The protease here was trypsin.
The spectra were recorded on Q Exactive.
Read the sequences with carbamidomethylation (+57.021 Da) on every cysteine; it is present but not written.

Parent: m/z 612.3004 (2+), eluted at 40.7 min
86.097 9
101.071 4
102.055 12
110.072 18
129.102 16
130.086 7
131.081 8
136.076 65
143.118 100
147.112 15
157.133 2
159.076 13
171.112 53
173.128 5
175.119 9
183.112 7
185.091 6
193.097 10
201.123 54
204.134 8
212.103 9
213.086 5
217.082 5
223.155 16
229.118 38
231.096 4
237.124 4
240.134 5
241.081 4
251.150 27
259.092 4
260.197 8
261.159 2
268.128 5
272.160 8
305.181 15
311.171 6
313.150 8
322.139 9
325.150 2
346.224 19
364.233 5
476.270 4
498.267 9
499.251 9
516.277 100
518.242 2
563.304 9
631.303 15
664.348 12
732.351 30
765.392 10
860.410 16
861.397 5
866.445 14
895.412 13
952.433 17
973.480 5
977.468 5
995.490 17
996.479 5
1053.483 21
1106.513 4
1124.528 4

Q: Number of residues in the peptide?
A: The peptide is 12 residues long.

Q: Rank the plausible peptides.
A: AVTGYTDPNTGK
Estimated probability: 0.99

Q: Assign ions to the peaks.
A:
y1	147.112
y2	204.134
y3	305.181
y5	516.277
y6	631.303
y7	732.351
y8	895.412
y9	952.433
y10	1053.483
b2	171.112
b3	272.160
y1-H2O	129.102
y1-NH3	130.086
y5-H2O	498.267
y5-NH3	499.251
y10-H2O 2+	518.242
b4-H2O	311.171
a2	143.118
int. TG-CO	131.081
int. TG	159.076
int. VT-CO	173.128
int. VT-H2O	183.112
int. DP-CO	185.091
int. VT	201.123
int. PN	212.103
int. DP	213.086
int. TD	217.082
int. PNT	313.150
int. TGY	322.139
Imm-Y	136.076
Likely also present: VEETTTSSELK [z=2] - b2 229.118, y2 260.197, y4 476.270, y5 563.304, y6 664.348, y8 866.445, y9 995.490, y10 1124.528